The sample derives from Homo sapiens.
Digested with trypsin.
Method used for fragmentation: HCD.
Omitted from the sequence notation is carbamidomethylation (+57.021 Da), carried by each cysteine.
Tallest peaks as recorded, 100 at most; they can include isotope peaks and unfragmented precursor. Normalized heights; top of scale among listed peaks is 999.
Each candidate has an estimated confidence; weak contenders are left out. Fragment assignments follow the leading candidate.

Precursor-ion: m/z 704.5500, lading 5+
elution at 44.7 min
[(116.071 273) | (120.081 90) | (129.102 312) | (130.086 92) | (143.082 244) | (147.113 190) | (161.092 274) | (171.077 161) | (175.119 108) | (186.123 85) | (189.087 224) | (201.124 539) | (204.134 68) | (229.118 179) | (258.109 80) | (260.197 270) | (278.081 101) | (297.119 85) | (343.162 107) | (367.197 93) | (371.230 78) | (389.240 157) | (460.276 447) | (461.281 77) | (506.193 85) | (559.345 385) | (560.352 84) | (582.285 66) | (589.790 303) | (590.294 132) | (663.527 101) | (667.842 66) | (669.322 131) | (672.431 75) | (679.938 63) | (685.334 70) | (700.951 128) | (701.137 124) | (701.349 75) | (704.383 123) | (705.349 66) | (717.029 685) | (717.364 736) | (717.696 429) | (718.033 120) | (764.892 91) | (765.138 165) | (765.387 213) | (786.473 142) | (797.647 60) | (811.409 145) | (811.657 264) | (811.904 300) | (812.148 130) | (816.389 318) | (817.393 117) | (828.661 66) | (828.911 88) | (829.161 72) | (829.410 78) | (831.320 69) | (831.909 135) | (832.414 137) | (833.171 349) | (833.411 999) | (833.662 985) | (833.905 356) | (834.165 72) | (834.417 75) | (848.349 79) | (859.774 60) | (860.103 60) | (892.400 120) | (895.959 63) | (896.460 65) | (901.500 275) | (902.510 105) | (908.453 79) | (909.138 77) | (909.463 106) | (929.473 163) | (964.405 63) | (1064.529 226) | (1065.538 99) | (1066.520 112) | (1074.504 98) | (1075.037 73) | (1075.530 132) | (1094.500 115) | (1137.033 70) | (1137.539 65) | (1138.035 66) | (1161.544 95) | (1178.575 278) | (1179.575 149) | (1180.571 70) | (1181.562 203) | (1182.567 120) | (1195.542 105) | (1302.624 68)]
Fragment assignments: 120.08 -> imm. F, 129.10 -> y1-H2O, 130.09 -> y1-NH3, 147.11 -> y1, 161.09 -> a2, 171.08 -> b2-H2O, 186.12 -> y2-H2O, 189.09 -> b2, 204.13 -> y2, 258.11 -> b3-H2O, 367.20 -> y3, 371.23 -> int EKL, 582.29 -> y5, 669.32 -> y6, 717.03 -> y20+++, 717.36 -> y20+++ isotope, 717.70 -> y20+++ 2nd isotope, 718.03 -> y20+++ 3rd isotope, 816.39 -> y7, 817.39 -> y7 isotope, 831.91 -> y16++, 832.41 -> y16++ isotope, 859.77 -> y24+++, 860.10 -> y24+++ isotope, 895.96 -> y17++, 896.46 -> y17++ isotope, 929.47 -> y8, 1066.52 -> y20-NH3++, 1075.04 -> y20++, 1075.53 -> y20++ isotope
Match: STSGEGFQFGKKDPNFKGFSGAGEKLFSSQYGK via the M+1 peak
Probability correct: 0.75
Could also be: STSGEGFQFGKKDPN[Deamidated]FKGFSGAGEKLFSSQYGK (0.10); something else (0.15)
Observed mass: 3517.714 Da (M+1 peak)